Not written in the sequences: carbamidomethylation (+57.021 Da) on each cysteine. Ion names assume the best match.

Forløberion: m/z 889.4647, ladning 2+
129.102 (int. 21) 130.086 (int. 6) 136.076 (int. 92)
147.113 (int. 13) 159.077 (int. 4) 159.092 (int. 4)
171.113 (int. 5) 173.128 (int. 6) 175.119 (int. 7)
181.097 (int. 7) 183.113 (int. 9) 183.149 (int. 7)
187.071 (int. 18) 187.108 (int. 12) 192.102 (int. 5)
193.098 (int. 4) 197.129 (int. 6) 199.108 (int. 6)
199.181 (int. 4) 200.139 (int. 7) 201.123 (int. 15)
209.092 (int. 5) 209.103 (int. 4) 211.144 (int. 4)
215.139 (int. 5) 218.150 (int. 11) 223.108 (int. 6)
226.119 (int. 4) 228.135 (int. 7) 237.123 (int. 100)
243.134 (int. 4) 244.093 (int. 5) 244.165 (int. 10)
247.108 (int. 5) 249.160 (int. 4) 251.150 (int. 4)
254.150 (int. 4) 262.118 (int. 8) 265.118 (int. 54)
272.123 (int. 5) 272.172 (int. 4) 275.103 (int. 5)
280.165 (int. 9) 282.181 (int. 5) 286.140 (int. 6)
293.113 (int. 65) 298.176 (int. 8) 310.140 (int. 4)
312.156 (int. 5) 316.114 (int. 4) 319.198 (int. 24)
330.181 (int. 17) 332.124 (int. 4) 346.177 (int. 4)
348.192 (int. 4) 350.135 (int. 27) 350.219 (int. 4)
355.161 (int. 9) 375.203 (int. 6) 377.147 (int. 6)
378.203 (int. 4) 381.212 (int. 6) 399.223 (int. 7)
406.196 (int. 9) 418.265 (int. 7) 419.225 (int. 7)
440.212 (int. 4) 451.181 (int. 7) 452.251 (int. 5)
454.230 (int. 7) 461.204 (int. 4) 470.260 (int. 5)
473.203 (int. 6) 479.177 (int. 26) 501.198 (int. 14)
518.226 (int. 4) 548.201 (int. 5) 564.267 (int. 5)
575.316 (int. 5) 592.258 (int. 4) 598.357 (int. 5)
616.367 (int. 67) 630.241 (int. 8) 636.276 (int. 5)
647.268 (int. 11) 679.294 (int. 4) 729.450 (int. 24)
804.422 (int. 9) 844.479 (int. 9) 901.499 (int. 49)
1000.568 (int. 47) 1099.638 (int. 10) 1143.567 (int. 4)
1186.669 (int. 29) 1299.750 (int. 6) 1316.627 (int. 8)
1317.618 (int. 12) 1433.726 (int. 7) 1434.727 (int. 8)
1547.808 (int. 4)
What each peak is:
mz,ion
147.113,y1
218.150,y2
319.198,y3
418.265,y4
616.367,y6
729.450,y7
844.479,y8
901.499,y9
1000.568,y10
1099.638,y11
1186.669,y12
1299.750,y13
187.071,b2
350.135,b3
479.177,b4
592.258,b5
679.294,b6
129.102,y1-H2O
130.086,y1-NH3
200.139,y2-H2O
201.123,y2-NH3
598.357,y6-H2O
332.124,b3-H2O
159.077,a2
451.181,a4
564.267,a5
171.113,int(PT-CO)
181.097,int(PT-H2O)
183.149,int(IP-CO)
187.108,int(SV)
199.108,int(PT)
211.144,int(IP)
215.139,int(EI-CO)
243.134,int(EI)
265.118,int(EY-CO)
272.123,int(VGD)
275.103,int(EY-H2O)
280.165,int(PTV-H2O)
286.140,int(GDI)
293.113,int(EY)
298.176,int(PTV)
399.223,int(PTVT)
406.196,int(YEI)
470.260,int(PTVTA)
136.076,Imm-Y
What it could be:
1. GEYEISVVGDIPTVTAK [confident, 99%]
Modifications: none
Formula: C79H128N18O28
Monoisotopic mass: 1776.9145 Da
Error: +0.2 ppm
Matched intensity: 64%
Bond coverage: 14 of 16
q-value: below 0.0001
Source protein: Sigma-E factor regulatory protein RseB (VSAL_I2529, B6EKN3)
Location: 291-307
Neutral mass: 1776.915 Da
Residues the ladder does not order: G1-E2, P12-T13

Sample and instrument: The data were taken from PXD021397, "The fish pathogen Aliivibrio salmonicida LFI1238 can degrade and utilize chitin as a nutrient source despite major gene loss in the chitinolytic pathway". The sample derives from Aliivibrio salmonicida LFI1238. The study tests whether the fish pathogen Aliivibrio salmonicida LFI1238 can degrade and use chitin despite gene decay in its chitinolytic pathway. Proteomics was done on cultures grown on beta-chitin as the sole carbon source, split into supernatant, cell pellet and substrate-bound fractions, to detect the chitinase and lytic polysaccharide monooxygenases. The sample: strain: LFI1238; medium: minimal medium with 1% beta-chitin as sole carbon source; time: mid-exponential phase. Protein digestion was performed with trypsin. Mass spectrometer Q Exactive, fragmentation HCD.